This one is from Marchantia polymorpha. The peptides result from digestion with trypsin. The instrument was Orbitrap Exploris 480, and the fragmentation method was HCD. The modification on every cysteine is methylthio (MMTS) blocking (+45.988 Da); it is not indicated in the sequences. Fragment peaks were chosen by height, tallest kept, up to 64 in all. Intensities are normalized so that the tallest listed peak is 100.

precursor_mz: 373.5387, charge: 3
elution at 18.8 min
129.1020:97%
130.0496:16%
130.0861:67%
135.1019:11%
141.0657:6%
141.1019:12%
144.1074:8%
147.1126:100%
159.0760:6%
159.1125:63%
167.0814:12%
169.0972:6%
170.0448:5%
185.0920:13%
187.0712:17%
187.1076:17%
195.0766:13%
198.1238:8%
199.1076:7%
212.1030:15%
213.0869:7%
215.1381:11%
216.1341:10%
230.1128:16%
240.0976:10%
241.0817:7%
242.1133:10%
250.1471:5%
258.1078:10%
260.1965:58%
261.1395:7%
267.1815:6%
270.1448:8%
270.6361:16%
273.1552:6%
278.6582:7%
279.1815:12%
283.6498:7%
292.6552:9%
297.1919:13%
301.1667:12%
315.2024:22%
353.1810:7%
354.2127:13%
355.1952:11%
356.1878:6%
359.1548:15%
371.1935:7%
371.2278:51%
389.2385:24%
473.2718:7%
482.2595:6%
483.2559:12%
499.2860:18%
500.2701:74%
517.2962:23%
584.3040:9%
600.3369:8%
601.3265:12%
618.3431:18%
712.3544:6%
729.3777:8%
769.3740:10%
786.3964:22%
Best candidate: KSVGETQELK
Estimated confidence: 99%
PTMs: none; Mass error: -3.2 ppm; Bond coverage: 7 of 9; Neutral mass: 1117.594 Da; Stretches of unproven order: K1-S2, G4-E5
Fragment matches: 129.10 y1-18, 130.09 y1-17, 147.11 y1, 159.08 int. GE-28, 159.11 int. SV-28, 169.10 int. SV-18, 187.07 int. GE, 187.11 int. SV, 198.12 b2-18, 199.11 b2-17, 212.10 int. TQ-18, 216.13 b2, 230.11 int. TQ, 240.10 int. QE-18, 250.15 y4-18^2, 258.11 int. QE, 260.20 y2, 292.66 b6-18^2, 297.19 b3-18, 315.20 b3, 353.18 int. QEL-18, 354.21 b4-18, 355.20 b4-17, 359.15 int. ETQ, 371.19 int. QEL, 371.23 y3-18, 389.24 y3, 483.26 b5-18, 499.29 y4-18, 500.27 y4-17, 517.30 y4, 584.30 b6-18, 600.34 y5-18, 618.34 y5, 712.35 b7-18, 729.38 y6-18, 786.40 y7-18